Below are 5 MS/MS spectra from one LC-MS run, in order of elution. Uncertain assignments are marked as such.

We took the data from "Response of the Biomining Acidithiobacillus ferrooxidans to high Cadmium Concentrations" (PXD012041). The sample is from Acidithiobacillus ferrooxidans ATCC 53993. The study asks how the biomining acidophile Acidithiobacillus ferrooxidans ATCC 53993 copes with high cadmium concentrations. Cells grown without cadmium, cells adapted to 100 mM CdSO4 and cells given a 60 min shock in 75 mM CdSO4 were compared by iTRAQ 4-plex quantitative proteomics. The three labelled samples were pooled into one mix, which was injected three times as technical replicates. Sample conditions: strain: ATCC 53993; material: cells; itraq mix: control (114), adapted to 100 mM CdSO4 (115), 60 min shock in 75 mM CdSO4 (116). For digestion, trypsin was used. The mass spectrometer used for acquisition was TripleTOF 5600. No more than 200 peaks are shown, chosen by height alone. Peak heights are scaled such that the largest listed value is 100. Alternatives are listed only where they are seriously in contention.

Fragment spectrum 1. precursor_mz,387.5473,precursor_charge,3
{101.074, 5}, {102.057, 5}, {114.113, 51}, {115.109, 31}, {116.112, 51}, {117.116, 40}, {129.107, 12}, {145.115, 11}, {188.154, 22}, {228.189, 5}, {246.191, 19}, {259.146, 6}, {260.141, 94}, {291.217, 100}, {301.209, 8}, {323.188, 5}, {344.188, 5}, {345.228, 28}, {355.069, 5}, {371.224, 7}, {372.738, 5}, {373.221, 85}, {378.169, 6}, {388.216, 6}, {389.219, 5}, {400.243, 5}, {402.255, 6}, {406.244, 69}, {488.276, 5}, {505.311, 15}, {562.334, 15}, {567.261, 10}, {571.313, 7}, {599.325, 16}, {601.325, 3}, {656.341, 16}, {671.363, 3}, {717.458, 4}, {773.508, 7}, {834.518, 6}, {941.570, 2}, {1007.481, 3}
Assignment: [iTRAQ4plex]-DLPEGVDK[iTRAQ4plex], 0.99
Molecular formula: C45[13C]6H85N11[15N]2O17
Bond coverage: 6 of 7
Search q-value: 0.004
Marked peaks: 291.22 y1; 406.24 y2; 505.31 y3; 562.33 y4; 260.14 b1; 373.22 b2; 599.33 b4; 656.34 b5; 345.23 a2; 114.11 tag reporter; 115.11 tag reporter; 116.11 tag reporter; 117.12 tag reporter

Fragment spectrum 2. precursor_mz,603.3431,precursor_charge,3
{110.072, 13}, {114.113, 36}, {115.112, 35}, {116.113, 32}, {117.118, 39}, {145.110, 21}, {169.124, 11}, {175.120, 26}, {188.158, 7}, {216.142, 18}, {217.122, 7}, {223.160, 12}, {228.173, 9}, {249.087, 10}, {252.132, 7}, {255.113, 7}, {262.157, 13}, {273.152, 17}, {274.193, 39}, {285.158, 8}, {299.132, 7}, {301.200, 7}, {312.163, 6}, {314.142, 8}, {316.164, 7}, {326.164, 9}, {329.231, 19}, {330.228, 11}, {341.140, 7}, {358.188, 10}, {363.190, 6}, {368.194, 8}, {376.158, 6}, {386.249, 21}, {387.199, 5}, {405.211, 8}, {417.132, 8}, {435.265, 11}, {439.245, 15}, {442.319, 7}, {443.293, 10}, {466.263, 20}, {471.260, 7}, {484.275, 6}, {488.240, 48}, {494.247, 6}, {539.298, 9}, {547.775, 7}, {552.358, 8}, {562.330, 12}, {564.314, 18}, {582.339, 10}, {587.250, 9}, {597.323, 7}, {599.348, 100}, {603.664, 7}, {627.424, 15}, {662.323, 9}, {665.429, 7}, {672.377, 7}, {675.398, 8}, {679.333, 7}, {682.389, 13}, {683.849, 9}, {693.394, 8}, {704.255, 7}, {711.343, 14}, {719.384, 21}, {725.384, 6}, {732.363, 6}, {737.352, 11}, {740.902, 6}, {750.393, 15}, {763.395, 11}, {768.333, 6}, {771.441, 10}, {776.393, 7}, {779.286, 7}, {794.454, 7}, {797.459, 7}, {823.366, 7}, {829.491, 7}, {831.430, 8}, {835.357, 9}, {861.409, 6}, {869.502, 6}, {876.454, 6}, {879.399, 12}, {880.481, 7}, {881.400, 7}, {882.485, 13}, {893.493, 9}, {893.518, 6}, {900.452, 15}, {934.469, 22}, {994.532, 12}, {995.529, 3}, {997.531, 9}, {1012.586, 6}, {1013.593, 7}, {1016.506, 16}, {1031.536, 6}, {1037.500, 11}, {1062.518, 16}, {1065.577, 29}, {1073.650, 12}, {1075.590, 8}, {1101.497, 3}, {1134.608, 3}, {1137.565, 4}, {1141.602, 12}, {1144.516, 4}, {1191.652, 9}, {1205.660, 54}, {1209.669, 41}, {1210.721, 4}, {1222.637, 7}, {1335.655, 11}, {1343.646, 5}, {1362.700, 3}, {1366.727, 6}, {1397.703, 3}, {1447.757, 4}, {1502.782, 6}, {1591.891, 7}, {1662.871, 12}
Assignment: [iTRAQ4plex]-ALIGK[iTRAQ4plex]HEGDPVEVR, 0.99
Molecular formula: C74[13C]6H134N22[15N]2O23
Bond coverage: 8 of 13
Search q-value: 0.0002
Marked peaks: 175.12 y1; 274.19 y2; 599.35 y5; 900.45 y8; 1037.50 y9; 1366.73 y11; 216.14 b1; 329.23 b2; 442.32 b3; 1209.67 b9; 1191.65 b9-H2O; 110.07 imm. H; 145.11 tag ion; 114.11 tag reporter; 115.11 tag reporter; 116.11 tag reporter; 117.12 tag reporter

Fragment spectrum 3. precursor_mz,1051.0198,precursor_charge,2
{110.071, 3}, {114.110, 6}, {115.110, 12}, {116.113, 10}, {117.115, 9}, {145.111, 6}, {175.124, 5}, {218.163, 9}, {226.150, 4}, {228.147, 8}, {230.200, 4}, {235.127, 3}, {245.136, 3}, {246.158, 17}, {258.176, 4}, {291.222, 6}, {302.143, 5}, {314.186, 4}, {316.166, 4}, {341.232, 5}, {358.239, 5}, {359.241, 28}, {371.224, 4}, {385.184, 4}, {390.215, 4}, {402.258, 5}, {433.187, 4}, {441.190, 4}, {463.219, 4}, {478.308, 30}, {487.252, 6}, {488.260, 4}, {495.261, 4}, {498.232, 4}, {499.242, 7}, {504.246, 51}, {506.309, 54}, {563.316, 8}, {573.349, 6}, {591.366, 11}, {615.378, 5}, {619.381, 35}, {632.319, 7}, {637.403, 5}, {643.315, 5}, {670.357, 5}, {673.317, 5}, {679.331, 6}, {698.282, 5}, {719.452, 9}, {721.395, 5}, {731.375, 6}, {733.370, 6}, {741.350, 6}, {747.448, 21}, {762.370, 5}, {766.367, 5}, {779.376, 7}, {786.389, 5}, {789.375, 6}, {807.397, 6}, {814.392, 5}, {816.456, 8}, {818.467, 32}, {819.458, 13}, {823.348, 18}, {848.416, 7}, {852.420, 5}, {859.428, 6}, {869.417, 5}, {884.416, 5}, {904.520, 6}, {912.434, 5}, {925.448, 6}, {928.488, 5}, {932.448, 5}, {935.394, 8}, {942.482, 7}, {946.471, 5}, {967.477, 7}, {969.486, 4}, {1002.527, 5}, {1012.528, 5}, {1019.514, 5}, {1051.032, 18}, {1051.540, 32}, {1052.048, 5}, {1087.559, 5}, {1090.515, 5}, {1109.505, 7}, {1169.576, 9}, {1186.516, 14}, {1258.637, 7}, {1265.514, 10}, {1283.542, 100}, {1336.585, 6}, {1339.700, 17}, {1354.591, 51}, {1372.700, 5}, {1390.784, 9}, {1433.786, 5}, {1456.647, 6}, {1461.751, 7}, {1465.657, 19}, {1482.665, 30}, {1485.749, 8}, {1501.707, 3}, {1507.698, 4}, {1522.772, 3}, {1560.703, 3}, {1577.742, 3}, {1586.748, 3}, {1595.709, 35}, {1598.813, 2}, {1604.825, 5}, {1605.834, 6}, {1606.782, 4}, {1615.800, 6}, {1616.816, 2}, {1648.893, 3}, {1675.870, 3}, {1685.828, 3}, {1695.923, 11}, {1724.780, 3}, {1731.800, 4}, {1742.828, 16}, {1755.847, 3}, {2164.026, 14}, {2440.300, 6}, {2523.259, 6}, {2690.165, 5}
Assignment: [iTRAQ4plex]-TLFLQAPSFEGFDGGAGSR, 0.99
Molecular formula: C92[13C]3H141N24[15N]O29
Bond coverage: 9 of 18
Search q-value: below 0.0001
Marked peaks: 390.22 y4; 504.25 y6; 1186.52 y12; 1283.54 y13; 1354.59 y14; 1482.67 y15; 1742.83 y17; 246.16 b1; 359.24 b2; 506.31 b3; 747.45 b5; 302.14 y3-NH3; 935.39 y10-NH3; 1336.59 y14-H2O; 1465.66 y15-NH3; 1577.74 y16-H2O; 789.38 y16-H2O²⁺; 1724.78 y17-H2O; 341.23 b2-H2O; 218.16 a1; 478.31 a3; 1051.03 precursor²⁺; 114.11 tag reporter; 115.11 tag reporter; 116.11 tag reporter; 117.12 tag reporter; 1051.54 precursor²⁺ isotope; 1052.05 precursor²⁺ 2nd isotope

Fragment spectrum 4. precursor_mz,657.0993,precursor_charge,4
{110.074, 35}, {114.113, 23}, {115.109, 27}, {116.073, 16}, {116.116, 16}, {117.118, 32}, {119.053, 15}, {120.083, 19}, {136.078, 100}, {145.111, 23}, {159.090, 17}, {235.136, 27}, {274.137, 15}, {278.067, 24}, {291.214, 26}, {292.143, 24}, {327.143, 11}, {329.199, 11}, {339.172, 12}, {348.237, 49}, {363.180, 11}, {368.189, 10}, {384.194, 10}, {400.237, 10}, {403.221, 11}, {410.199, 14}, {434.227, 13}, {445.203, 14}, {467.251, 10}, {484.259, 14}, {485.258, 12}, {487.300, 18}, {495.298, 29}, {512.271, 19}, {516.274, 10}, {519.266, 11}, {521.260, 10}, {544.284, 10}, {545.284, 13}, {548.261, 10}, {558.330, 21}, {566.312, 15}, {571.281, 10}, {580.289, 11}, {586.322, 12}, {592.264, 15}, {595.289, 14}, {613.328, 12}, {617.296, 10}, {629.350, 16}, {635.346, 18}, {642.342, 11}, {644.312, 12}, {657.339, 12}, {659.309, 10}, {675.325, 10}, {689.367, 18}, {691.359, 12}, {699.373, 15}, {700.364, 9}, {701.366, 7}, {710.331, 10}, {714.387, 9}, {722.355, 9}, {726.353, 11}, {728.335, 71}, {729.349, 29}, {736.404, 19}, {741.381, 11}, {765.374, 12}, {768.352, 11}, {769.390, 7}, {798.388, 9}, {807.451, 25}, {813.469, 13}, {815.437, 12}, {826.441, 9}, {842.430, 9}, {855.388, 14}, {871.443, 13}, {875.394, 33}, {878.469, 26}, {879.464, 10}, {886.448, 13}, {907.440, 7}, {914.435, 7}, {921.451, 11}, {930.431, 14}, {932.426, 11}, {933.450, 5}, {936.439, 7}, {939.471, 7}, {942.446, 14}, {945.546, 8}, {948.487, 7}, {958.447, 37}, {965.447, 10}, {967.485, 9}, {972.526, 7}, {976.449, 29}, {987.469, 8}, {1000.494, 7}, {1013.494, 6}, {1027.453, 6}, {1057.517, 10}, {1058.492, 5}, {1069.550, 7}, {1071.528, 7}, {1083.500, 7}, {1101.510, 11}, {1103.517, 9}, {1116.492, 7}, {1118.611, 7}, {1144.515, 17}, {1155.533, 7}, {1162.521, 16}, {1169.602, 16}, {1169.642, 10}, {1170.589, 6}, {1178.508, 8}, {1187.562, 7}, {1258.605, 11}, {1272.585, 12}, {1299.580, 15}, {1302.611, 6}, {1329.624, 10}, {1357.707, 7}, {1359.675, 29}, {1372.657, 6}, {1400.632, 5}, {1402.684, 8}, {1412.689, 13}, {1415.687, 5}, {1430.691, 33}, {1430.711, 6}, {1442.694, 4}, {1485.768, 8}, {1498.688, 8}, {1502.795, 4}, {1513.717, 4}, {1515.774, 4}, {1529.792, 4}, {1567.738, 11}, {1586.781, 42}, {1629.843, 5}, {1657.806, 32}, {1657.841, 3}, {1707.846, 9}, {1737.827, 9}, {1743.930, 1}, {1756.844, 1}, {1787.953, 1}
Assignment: [iTRAQ4plex]-LAAEGGATRDWSAVGALAAQDAGLLP, 0.60
Marked peaks: 586.32 b5; 714.39 b7; 815.44 b8; 1359.68 b12; 1430.69 b13; 1529.79 b14; 765.37 b14²⁺; 1586.78 b15; 1657.84 b16; 1069.55 b10-NH3; 1412.69 b13-H2O; 948.49 b19-NH3²⁺; 558.33 a5; 159.09 imm. W; 114.11 tag reporter; 115.11 tag reporter; 116.12 tag reporter; 117.12 tag reporter

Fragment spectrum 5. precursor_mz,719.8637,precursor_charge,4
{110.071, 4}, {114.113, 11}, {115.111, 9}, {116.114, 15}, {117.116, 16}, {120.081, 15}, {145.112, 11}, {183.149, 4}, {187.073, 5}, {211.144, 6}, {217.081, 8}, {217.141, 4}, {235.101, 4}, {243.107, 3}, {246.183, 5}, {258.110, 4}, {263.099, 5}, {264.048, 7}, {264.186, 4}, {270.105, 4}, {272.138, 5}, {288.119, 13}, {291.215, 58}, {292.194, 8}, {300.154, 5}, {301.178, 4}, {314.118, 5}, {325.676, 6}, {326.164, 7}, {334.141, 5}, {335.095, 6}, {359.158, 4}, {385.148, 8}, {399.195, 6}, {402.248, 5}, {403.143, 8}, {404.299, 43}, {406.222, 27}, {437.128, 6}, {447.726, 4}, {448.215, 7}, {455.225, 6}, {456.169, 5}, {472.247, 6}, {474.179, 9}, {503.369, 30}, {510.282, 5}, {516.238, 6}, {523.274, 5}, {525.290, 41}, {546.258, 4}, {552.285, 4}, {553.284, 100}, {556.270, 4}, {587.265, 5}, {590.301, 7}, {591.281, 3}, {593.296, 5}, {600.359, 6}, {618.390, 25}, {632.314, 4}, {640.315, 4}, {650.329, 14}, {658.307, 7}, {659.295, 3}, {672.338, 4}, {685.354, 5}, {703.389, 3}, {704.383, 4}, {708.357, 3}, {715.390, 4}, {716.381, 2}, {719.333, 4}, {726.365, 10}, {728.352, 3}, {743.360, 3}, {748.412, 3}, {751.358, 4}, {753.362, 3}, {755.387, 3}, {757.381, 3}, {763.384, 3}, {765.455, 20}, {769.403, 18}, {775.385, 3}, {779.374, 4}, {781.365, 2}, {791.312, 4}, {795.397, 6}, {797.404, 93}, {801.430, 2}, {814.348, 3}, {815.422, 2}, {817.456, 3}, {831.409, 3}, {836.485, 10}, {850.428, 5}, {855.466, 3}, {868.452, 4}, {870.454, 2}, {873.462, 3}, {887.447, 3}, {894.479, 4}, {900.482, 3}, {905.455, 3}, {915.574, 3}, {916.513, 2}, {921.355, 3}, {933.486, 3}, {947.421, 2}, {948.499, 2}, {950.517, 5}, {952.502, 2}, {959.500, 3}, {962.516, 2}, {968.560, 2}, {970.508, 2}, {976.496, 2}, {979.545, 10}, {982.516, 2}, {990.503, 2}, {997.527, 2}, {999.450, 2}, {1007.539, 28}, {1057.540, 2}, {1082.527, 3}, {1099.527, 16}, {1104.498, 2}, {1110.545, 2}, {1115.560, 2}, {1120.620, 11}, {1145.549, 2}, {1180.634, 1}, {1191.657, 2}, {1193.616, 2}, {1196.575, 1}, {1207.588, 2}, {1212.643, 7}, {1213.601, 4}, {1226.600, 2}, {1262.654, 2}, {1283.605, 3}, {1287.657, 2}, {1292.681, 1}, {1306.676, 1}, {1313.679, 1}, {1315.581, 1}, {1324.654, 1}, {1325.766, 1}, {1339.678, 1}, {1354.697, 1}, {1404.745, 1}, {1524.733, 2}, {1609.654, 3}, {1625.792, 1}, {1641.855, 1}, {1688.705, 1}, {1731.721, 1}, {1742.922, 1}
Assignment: [iTRAQ4plex]-FNFPFPLLADTDAALC[Methylthio]NAFDVLK[iTRAQ4plex], 0.99
Molecular formula: C129[13C]6H202N28[15N]2O35S2
Bond coverage: 19 of 22
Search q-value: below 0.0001
Marked peaks: 291.22 y1; 404.30 y2; 503.37 y3; 618.39 y4; 765.46 y5; 836.49 y6; 950.52 y7; 1099.53 y8; 1212.64 y9; 1354.70 y11; 406.22 b2; 553.28 b3; 650.33 b4; 797.40 b5; 894.48 b6; 1007.54 b7; 1120.62 b8; 1191.66 b9; 1306.68 b10; 1082.53 y8-NH3; 726.37 y12-H2O²⁺; 990.50 b7-NH3; 264.19 a1; 525.29 a3; 979.55 a7; 183.15 int. PL-CO; 211.14 int. PL; 217.08 int. DT; 263.10 int. FD; 270.11 int. ADT-H2O; 288.12 int. ADT; 300.15 int. LAD; 403.14 int. ADTD; 120.08 imm. F; 114.11 tag reporter; 115.11 tag reporter; 116.11 tag reporter; 117.12 tag reporter